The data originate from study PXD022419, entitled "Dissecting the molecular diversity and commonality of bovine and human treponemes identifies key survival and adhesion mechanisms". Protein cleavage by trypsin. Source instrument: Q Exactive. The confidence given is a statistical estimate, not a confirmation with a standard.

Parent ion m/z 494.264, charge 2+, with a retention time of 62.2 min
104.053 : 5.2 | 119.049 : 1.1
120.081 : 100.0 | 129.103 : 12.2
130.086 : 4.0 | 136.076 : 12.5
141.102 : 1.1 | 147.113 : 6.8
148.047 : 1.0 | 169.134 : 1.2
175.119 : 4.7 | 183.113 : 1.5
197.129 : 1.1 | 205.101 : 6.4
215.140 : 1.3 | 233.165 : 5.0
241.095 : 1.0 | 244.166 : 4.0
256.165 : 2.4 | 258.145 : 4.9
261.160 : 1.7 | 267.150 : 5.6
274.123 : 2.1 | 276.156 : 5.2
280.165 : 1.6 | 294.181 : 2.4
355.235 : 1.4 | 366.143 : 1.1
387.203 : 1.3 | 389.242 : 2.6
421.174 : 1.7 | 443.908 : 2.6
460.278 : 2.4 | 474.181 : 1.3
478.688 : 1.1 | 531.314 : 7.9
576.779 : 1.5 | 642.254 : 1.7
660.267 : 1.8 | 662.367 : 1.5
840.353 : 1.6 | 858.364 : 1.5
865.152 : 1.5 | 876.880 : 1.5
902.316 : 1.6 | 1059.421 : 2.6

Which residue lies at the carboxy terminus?
Lysine [K].

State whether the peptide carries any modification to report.
Yes, modified as follows: cyclisation to pyroglutamate on the N-terminus.

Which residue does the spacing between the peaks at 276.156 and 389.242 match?
Measured gap 113.086 versus residue mass 113.084: a match to leucine or isoleucine (L/I).

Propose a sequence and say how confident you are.
(pyro)-QTIMAALEK - 0.99

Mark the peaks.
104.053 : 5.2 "imm(M)" | 119.049 : 1.1 "none"
120.081 : 100.0 "none" | 129.103 : 12.2 "y1-H2O"
130.086 : 4.0 "y1-NH3" | 136.076 : 12.5 "none"
141.102 : 1.1 "none" | 147.113 : 6.8 "y1"
148.047 : 1.0 "none" | 169.134 : 1.2 "none"
175.119 : 4.7 "none" | 183.113 : 1.5 "none"
197.129 : 1.1 "none" | 205.101 : 6.4 "none"
215.140 : 1.3 "none" | 233.165 : 5.0 "none"
241.095 : 1.0 "none" | 244.166 : 4.0 "none"
256.165 : 2.4 "none" | 258.145 : 4.9 "y2-H2O"
261.160 : 1.7 "none" | 267.150 : 5.6 "none"
274.123 : 2.1 "none" | 276.156 : 5.2 "y2"
280.165 : 1.6 "none" | 294.181 : 2.4 "none"
355.235 : 1.4 "none" | 366.143 : 1.1 "none"
387.203 : 1.3 "none" | 389.242 : 2.6 "y3"
421.174 : 1.7 "none" | 443.908 : 2.6 "none"
460.278 : 2.4 "y4" | 474.181 : 1.3 "none"
478.688 : 1.1 "none" | 531.314 : 7.9 "y5"
576.779 : 1.5 "none" | 642.254 : 1.7 "none"
660.267 : 1.8 "none" | 662.367 : 1.5 "none"
840.353 : 1.6 "none" | 858.364 : 1.5 "none"
865.152 : 1.5 "none" | 876.880 : 1.5 "none"
902.316 : 1.6 "none" | 1059.421 : 2.6 "none"

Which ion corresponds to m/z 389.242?
The peak at m/z 389.242 is assigned to y3, which represents the last 3 residues (LEK), charge 1+.